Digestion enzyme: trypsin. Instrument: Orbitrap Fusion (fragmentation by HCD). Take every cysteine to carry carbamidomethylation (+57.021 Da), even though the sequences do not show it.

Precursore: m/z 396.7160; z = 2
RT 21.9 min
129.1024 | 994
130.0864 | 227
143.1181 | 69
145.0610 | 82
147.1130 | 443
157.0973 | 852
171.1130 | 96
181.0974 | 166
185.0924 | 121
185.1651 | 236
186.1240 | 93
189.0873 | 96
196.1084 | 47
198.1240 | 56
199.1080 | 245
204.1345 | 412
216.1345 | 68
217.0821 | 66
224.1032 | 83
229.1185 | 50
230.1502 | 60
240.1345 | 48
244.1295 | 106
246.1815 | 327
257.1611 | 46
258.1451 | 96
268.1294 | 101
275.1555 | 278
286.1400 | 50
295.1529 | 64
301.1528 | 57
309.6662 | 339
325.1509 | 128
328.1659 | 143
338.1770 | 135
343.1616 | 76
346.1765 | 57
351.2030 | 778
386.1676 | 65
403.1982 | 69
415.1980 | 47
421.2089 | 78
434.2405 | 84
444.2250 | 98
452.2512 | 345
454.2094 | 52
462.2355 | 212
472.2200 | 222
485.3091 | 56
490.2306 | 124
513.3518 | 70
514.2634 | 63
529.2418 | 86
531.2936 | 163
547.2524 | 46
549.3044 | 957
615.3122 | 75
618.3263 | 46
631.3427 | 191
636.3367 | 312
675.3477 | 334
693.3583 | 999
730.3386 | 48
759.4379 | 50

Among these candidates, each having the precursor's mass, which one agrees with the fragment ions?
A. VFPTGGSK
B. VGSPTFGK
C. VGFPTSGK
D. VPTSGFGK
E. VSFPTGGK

B, which is VGSPTFGK. A count of matched b and y ions gives 2 for A, 10 for B, 5 for C, 4 for D and 3 for E.

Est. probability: 0.99
Assigned peaks: 129.1024 (a2); 130.0864 (y1-NH3); 145.0610 (int(GS)); 147.1130 (y1); 157.0973 (b2); 171.1130 (int(PT-CO)); 181.0974 (int(PT-H2O)); 185.0924 (int(SP)); 186.1240 (y2-H2O); 199.1080 (int(PT)); 204.1345 (y2); 216.1345 (a3); 244.1295 (b3); 268.1294 (int(SPT-H2O)); 275.1555 (y5²⁺); 286.1400 (int(SPT)); 309.6662 (y6-H2O²⁺); 328.1659 (int(PTF-H2O)); 338.1770 (y7-H2O²⁺); 343.1616 (int(GSPT)); 346.1765 (int(PTF)); 351.2030 (y3); 403.1982 (int(PTFG)); 434.2405 (y4-H2O); 452.2512 (y4); 531.2936 (y5-H2O); 549.3044 (y5); 618.3263 (y6-H2O); 636.3367 (y6); 675.3477 (y7-H2O); 693.3583 (y7)